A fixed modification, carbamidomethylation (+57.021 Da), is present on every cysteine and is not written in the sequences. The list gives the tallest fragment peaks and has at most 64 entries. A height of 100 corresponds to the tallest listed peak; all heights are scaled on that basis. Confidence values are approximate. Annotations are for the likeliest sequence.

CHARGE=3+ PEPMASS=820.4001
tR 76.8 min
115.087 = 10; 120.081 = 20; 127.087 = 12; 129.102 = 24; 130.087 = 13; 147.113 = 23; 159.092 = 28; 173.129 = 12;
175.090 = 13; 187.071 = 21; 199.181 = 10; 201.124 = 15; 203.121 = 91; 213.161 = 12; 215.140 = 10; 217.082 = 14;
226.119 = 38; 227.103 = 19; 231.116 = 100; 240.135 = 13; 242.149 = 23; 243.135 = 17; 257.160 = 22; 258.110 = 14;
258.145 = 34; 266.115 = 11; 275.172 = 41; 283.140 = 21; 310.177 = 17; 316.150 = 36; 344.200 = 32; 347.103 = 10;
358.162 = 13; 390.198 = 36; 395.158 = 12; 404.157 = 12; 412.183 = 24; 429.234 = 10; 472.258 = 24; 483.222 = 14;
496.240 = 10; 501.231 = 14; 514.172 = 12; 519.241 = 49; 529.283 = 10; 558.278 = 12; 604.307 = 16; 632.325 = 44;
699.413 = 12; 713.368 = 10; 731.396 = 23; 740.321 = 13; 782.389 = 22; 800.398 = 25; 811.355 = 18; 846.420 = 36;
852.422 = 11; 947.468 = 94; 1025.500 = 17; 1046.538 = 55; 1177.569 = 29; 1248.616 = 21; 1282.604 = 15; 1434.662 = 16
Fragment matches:
* 147.113 = y1 +K
* 275.172 = y2 +Q
* 390.198 = y3 +D
* 519.241 = y4 +E
* 632.325 = y5 +L
* 731.396 = y6 +V
* 846.420 = y7 +D
* 947.468 = y8 +T
* 1046.538 = y9 +V
* 1177.569 = y10 +M
* 1248.616 = y11 +A
* 231.116 = b2 +MV
* 344.200 = b3 +I
* 472.258 = b4 +Q
* 529.283 = b5 +G
* 713.368 = b7 +PS
* 800.398 = b8 +S
* 1025.500 = b10 +PQ
* 1282.604 = b13 +GEA
* 129.102 = y1-H2O
* 130.087 = y1-NH3
* 257.160 = y2-H2O
* 258.145 = y2-NH3
* 501.231 = y4-H2O
* 782.389 = b8-H2O
* 203.121 = a2
* 173.129 = int(VT-CO)
* 187.071 = int(GE)
* 201.124 = int(VT)
* 213.161 = int(VI)
* 215.140 = int(LE-CO)
* 217.082 = int(TD)
* 226.119 = int(PQ)
* 242.149 = int(IQ)
* 243.135 = int(LE)
* 258.110 = int(GEA)
* 283.140 = int(QGP)
* 316.150 = int(VTD)
* 358.162 = int(LED)
* 412.183 = int(PQGE)
* 429.234 = int(TDVL)
* 483.222 = int(PQGEA)
Putative IDs:
1. MVIQGPSSPQGEAMVTDVLEDQK: confident, 99%
Modified residues: none; Chemical formula: C103H171N27O38S2; Theoretical neutral mass: 2458.1720 Da; Precursor error: +2.6 ppm; Explained intensity: 80%; Protein match: TP53-binding protein 1 (TP53BP1, Q12888); Protein's organism: Homo sapiens; Observed mass: 2458.178 Da

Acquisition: Biological source: Homo sapiens. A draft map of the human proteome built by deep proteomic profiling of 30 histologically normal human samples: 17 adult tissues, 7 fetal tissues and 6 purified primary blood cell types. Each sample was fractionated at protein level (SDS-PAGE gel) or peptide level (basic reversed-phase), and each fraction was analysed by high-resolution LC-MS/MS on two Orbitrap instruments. The sample: clinical group: histologically normal; time: adult; material: testis; extract: basic reversed-phase peptide fractionation; method: basic reversed-phase fractionation, LTQ Orbitrap Elite; fraction: 06. The protein sample was treated with trypsin for digestion. Fragmentation mode: HCD.